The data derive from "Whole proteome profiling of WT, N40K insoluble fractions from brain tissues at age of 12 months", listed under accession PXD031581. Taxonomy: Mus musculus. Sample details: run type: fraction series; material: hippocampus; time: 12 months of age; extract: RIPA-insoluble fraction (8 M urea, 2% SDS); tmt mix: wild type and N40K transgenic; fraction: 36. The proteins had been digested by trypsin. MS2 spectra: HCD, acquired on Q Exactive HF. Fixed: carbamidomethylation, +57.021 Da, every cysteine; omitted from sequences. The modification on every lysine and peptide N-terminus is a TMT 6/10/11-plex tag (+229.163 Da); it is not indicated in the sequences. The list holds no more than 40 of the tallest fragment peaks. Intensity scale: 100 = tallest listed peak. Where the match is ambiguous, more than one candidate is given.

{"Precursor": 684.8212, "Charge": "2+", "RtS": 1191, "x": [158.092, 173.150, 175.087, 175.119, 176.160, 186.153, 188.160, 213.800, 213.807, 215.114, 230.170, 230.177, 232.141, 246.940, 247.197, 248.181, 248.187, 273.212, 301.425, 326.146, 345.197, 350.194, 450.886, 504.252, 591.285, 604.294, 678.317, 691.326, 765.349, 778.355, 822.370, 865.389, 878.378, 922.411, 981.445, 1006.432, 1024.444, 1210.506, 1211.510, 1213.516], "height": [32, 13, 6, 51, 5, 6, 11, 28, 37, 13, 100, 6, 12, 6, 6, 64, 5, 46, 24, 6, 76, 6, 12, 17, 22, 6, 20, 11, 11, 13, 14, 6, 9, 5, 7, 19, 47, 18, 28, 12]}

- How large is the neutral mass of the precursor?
  Evaluating 2 × (m/z − 1.00728) gives 1367.628 Da.

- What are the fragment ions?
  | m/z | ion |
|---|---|
| 175.12 | y1 |
| 232.14 | y2 |
| 504.25 | y5 |
| 591.29 | y6 |
| 678.32 | y7 |
| 765.35 | y8 |
| 822.37 | y9 |
| 1024.44 | y10 |
| 345.20 | b1 |
| 604.29 | b3 |
| 691.33 | b4 |
| 778.36 | b5 |
| 865.39 | b6 |
| 922.41 | b7 |
| 158.09 | y1-NH3 |
| 215.11 | y2-NH3 |
| 1006.43 | y10-H2O |
| 230.17 | tag ion |

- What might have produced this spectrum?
  DW(ox)GSSSGSQGR
Probability correct: 90%

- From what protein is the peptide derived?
  Disks large homolog 4 (Dlg4, Q62108), residues 506 to 516.